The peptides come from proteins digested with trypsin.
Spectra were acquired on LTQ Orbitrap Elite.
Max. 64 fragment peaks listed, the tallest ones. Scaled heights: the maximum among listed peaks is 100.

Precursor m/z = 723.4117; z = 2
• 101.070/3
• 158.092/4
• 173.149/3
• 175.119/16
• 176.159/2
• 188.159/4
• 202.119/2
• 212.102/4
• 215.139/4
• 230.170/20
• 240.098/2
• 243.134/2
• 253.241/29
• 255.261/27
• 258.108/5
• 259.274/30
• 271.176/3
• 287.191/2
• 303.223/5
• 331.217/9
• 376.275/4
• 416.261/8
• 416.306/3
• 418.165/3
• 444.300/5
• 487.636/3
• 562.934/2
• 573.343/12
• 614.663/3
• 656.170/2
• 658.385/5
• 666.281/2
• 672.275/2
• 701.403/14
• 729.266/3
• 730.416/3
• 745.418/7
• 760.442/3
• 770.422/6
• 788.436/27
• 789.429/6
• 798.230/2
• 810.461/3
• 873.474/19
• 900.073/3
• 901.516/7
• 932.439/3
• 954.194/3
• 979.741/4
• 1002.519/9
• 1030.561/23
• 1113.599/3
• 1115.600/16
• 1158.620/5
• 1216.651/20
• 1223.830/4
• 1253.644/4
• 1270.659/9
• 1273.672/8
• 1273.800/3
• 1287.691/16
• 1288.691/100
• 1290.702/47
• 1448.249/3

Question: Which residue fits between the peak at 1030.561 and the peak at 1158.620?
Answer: That is a gap of 128.059, so it matches glutamine (Q) (residue mass 128.059).

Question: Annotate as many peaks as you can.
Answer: 175.119 -> y(1) +R, 416.261 -> y(3) +QI, 658.385 -> y(5) +IE, 745.418 -> y(6) +S, 873.474 -> y(7) +Q, 1002.519 -> y(8) +E, 1115.600 -> y(9) +L, 331.217 -> b(1) +[TMT6plex]-T, 444.300 -> b(2) +L, 573.343 -> b(3) +E, 701.403 -> b(4) +Q, 788.436 -> b(5) +S, 901.516 -> b(6) +I, 1030.561 -> b(7) +E, 1158.620 -> b(8) +Q, 158.092 -> y(1)-NH3, 271.176 -> y(2)-NH3, 770.422 -> b(5)-H2O, 303.223 -> a(1), 416.306 -> a(2), 760.442 -> a(5), 101.070 -> imm(Q), 230.170 -> cleaved tag

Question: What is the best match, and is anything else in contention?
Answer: [TMT6plex]-TLEQSIEQIR (confident)